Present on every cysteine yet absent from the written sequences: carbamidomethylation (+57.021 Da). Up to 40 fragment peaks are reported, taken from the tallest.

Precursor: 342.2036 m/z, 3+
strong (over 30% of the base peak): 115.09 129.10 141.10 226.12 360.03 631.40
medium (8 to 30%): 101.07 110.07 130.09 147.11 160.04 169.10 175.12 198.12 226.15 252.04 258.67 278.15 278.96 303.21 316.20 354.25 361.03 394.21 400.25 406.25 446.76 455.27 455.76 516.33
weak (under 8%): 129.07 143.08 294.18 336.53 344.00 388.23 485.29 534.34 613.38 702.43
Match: PQPAPKKMK (confident, 99%)
Modifications: none; Calculated mass: 1023.5899 Da; Error: -0.9 ppm; Explained intensity: 50%; Neutral mass: 1023.589 Da; Order taken from the database: P1-Q2
Fragment assignments: y1 147.11, y2 278.15, y3 406.25, y4 534.34, y5 631.40, y5^2+ 316.20, y6 702.43, y7^2+ 400.25, b2 226.12, b4 394.21, y1-H2O 129.10, y1-NH3 130.09, y3-H2O 388.23, y8-NH3^2+ 455.76, a2 198.12, p-NH3^3+ 336.53, PKK internal 354.25, PKKM internal 485.29, Imm-Q 101.07

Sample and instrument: The sample was prepared from Homo sapiens. Sample conditions: material: ejaculated spermatozoa. Fragmentation type: HCD.